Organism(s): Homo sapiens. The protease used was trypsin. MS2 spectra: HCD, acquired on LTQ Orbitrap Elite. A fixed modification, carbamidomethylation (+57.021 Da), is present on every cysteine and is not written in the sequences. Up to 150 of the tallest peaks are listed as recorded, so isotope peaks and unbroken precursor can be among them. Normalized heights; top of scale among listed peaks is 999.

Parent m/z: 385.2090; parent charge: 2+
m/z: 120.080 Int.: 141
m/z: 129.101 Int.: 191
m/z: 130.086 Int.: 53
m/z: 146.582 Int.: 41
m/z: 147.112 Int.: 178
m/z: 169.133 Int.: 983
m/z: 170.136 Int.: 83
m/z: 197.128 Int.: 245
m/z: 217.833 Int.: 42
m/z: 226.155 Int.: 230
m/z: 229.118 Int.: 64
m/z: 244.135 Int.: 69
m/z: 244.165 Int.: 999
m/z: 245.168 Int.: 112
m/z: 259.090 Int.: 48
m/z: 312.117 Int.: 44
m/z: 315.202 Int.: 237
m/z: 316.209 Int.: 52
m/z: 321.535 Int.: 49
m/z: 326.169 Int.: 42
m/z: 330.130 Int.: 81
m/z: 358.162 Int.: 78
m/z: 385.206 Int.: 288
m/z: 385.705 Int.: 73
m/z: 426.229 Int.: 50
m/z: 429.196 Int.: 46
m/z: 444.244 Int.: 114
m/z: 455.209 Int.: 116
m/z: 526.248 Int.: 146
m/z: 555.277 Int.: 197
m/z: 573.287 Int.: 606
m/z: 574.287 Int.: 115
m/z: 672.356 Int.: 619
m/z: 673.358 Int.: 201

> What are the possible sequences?
#1 PVEEAPK, very high

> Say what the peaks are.
147.112 y1; 244.165 y2; 315.202 y3; 444.244 y4; 573.287 y5; 672.356 y6; 197.128 b2; 326.169 b3; 455.209 b4; 526.248 b5; 129.101 y1-H2O; 130.086 y1-NH3; 226.155 y2-H2O; 426.229 y4-H2O; 555.277 y5-H2O; 169.133 a2; 385.206 precursor 2+; 229.118 int. VE; 259.090 int. EE; 312.117 int. EEA-H2O; 330.130 int. EEA; 358.162 int. VEE; 429.196 int. VEEA; 170.136 a2 isotope; 245.168 y2 isotope; 316.209 y3 isotope; 385.705 precursor 2+ isotope; 574.287 y5 isotope; 673.358 y6 isotope

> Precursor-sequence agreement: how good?
Expected m/z 385.2082; deviation +2.2 ppm.

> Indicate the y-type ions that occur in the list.
y1, y2, y3, y4, y5 and y6.

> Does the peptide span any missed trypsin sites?
No site was missed.